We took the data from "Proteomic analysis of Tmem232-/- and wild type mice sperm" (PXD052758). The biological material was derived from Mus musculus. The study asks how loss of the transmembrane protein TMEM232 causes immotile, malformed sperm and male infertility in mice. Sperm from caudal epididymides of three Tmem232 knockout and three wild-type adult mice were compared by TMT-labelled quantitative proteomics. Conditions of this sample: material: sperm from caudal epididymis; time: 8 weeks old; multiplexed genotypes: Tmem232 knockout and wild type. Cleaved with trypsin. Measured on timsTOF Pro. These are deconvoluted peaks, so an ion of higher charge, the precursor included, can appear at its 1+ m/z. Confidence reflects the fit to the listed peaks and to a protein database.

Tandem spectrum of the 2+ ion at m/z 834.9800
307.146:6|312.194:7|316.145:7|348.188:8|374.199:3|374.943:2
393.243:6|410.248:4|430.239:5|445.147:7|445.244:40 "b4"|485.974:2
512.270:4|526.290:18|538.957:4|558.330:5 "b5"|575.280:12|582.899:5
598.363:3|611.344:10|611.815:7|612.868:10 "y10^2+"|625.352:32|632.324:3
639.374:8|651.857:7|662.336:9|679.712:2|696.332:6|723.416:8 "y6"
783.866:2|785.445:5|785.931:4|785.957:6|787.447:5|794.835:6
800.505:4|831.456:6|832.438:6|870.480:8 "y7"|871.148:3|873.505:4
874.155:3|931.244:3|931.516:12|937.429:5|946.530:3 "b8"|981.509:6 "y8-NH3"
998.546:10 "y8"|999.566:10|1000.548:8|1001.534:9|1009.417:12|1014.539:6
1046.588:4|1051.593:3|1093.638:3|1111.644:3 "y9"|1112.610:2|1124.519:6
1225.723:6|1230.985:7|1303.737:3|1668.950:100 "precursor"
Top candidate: (+26)-LAYAIIQFLHGQLR (0.40)
Observed mass: 1667.945 Da